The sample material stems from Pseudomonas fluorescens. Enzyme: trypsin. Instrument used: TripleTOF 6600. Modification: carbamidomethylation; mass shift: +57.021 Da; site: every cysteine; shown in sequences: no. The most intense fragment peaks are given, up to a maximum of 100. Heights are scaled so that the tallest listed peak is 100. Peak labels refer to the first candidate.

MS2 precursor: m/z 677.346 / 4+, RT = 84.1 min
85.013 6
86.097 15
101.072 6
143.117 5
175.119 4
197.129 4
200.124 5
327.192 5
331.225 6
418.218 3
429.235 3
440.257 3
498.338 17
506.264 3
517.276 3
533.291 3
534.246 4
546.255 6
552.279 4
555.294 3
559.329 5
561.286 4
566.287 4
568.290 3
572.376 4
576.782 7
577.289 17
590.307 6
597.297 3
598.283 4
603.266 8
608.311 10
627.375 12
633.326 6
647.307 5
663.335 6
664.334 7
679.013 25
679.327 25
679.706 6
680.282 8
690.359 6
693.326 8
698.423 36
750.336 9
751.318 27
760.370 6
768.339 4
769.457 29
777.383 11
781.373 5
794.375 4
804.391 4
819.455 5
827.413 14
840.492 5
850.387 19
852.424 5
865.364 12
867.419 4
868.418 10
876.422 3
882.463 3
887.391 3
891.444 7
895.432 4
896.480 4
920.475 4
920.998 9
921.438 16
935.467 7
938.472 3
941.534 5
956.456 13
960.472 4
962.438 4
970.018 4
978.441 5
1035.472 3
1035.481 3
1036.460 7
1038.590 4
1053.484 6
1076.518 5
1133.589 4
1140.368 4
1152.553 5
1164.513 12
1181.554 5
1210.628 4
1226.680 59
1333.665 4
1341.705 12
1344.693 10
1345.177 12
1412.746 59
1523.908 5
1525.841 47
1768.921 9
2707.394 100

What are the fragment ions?
175.119 (y1 +R), 331.225 (y2 +R), 559.329 (y4 +ID), 1226.680 (y11), 1341.705 (y12 +D), 1412.746 (y13 +A), 1525.841 (y14 +L), 1768.921 (y16 +DQ), 590.307 (y16^3), 920.475 (y17^2 +A), 970.018 (y18^2 +V), 768.339 (b8), 867.419 (b9 +V), 1053.484 (b11 +AD), 1181.554 (b12 +Q), 868.418 (b18^2), 960.472 (b20^2 +AI), 680.282 (b7-NH3), 750.336 (b8-H2O), 751.318 (b8-NH3), 850.387 (b9-NH3), 921.438 (b10-NH3), 1035.472 (b11-H2O), 1036.460 (b11-NH3), 1164.513 (b12-NH3), 101.072 (a1), 86.097 (Imm-L/I)

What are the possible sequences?
QMGATHAAVADQLADPASAILDIDRR, confident